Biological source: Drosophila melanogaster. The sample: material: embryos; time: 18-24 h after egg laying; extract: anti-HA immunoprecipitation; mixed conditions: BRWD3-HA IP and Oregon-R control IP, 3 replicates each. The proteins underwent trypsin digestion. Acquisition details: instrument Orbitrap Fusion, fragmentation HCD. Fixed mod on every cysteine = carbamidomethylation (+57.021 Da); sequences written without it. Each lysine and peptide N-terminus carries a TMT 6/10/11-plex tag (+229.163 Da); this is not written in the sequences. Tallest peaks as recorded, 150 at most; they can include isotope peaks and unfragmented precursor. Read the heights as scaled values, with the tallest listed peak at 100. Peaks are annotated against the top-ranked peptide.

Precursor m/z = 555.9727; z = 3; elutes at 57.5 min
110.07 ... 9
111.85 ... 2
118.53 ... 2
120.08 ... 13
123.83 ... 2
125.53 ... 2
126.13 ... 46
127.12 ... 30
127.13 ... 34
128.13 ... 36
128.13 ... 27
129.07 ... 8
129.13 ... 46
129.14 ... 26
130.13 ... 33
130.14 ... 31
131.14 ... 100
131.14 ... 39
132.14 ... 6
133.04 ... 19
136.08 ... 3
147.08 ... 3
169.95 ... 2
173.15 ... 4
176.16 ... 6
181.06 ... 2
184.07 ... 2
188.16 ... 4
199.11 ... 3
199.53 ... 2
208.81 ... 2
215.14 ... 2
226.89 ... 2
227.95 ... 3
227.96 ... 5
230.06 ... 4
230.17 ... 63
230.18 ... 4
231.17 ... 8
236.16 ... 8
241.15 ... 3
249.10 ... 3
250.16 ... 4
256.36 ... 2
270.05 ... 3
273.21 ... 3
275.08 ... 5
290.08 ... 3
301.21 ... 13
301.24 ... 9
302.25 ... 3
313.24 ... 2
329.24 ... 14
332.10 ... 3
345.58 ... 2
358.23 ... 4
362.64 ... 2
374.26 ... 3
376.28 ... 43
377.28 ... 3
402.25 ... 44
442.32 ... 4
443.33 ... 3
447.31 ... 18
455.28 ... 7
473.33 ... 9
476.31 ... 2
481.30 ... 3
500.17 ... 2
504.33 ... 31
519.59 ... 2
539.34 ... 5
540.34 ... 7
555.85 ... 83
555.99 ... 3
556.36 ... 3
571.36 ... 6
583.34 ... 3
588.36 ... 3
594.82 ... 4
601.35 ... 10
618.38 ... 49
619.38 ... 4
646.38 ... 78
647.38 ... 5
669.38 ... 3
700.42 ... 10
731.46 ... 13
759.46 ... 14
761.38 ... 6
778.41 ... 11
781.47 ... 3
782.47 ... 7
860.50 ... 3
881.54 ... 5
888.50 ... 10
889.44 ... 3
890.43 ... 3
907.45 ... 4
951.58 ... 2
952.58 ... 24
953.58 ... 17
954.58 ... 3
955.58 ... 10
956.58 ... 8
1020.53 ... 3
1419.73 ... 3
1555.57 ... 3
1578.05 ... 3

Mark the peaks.
imm F = 120.08, reporter ion = 126.13, reporter ion = 127.12, reporter ion = 127.13, reporter ion = 128.13, reporter ion = 128.13, GA internal = 129.07, reporter ion = 129.13, reporter ion = 129.14, reporter ion = 130.13, reporter ion = 130.14, reporter ion = 131.14, reporter ion = 131.14, reporter ion M+1 = 132.14, imm C(cam) = 133.04, TP internal = 199.11, tag ion = 230.17, tag ion M+1 = 231.17, a1 = 273.21, CN internal = 275.08, EC internal = 290.08, b1 = 301.21, CNG internal = 332.10, a2 = 374.26, y1 = 376.28, y1 M+1 = 377.28, b2 = 402.25, y2 = 447.31, b3-H2O = 481.30, y3 = 504.33, y4-NH3 = 601.35, y4 = 618.38, y4 M+1 = 619.38, b4 = 646.38, b4 M+1 = 647.38, a5 = 731.46, b5 = 759.46, y5-NH3 = 761.38, y5 = 778.41, a6 = 860.50, b6 = 888.50, y6-H2O = 889.44, y6-NH3 = 890.43, y6 = 907.45, y7 = 1020.53

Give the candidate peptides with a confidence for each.
ATPFIECNGAK
Est. probability: 99%
Could also be: none

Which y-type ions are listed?
y1, y2, y3, y4, y5, y6 and y7.

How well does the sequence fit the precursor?
Compared with the calculated m/z (555.9727), the error amounts to +0.1 ppm.

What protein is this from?
Collagen alpha-1(IV) chain (Col4a1, P08120), residues 1718 to 1728 (not unique: other genes encoding it, 1).

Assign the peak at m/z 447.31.
The ion observed at m/z 447.31 is y2. It represents the last 2 residues (AK), charge 1+.